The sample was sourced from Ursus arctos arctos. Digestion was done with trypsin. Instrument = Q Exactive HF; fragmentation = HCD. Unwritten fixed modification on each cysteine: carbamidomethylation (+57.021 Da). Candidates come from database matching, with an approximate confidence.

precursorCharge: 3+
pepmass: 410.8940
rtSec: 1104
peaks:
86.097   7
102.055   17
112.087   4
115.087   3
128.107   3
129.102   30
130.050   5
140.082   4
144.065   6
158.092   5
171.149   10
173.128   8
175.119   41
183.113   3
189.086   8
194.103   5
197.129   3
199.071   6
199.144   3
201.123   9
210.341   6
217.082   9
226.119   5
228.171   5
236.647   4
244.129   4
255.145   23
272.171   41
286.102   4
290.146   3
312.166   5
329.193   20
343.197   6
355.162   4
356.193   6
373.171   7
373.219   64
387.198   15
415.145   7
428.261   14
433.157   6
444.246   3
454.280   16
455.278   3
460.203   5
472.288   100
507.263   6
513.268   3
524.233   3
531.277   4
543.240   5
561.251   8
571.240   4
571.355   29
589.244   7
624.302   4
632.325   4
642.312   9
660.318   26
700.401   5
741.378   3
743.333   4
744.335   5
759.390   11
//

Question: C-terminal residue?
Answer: That is arginine (R).

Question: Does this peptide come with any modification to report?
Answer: No, there is none to report.

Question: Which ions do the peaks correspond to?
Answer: 102.055 is imm(E), 112.087 is imm(R-NH3), 158.092 is y1-NH3, 171.149 is int. VV-CO, 173.128 is int. VT-CO, 175.119 is y1, 183.113 is int. VT-H2O, 189.086 is int. TS, 199.071 is int. DT-H2O, 199.144 is int. VV, 201.123 is int. VT, 217.082 is int. DT, 228.171 is b2, 236.647 is y4(2+), 244.129 is int. KD, 255.145 is y2-NH3, 272.171 is y2, 343.197 is b3, 356.193 is y3-NH3, 373.219 is y3, 433.157 is int. DTSE, 444.246 is b4, 454.280 is y4-H2O, 472.288 is y4, 513.268 is b5-H2O, 531.277 is b5, 571.355 is y5, 632.325 is a6, 642.312 is b6-H2O, 660.318 is b6, 700.401 is y6, 741.378 is b7-H2O, 759.390 is b7

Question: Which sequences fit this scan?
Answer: {"VKDTSEVVTPR": "95%"}

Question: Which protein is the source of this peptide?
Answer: Complement factor B (CFB, A0A452SH51, Ursus americanus), residues 673 to 683; number of other genes with the same peptide: 1.

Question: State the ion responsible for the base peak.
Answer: Peak at m/z 472.288, assigned y4: the last 4 residues (VTPR), charge 1+.